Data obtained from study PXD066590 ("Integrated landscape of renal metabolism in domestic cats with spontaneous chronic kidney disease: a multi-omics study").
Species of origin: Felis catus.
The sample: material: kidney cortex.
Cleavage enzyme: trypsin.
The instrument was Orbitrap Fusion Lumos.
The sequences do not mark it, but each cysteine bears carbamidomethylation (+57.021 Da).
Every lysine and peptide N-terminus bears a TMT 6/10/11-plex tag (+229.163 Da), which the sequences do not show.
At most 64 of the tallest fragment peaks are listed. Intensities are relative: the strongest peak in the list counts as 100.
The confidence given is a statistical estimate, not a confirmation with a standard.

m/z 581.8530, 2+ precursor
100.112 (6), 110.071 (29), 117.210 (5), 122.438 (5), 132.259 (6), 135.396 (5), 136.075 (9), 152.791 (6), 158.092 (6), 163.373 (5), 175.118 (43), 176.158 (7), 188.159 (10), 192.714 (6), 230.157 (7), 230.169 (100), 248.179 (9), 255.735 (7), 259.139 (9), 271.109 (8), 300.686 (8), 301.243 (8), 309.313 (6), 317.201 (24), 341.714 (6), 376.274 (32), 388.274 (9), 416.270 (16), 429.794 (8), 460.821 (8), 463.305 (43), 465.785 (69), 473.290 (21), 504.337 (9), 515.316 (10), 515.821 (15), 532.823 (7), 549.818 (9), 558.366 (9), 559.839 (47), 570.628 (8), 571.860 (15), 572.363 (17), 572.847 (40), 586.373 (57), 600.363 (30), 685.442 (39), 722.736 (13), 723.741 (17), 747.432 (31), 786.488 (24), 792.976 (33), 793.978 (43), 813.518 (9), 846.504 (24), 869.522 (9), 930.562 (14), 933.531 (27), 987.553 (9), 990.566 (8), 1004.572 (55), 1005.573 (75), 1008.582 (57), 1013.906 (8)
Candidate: SVGIVTTTR (very high, 99%)
Mods: only the fixed ones
Calculated mass: 1161.6920 Da
Explained intensity: 34%
Protein: Alkaline phosphatase, tissue-nonspecific isozyme (ALPL, Q29486)
Species: Felis catus
Order taken from the database: none
Peaks accounted for: 158.092 (y1-NH3), 175.118 (y1), 230.169 (whole tag), 259.139 (y2-NH3), 317.201 (b1), 388.274 (a2), 416.270 (b2), 473.290 (b3), 572.847 (prec-H2O^2), 586.373 (b4), 685.442 (b5), 747.432 (y7), 786.488 (b6), 846.504 (y8), 869.522 (b7-H2O)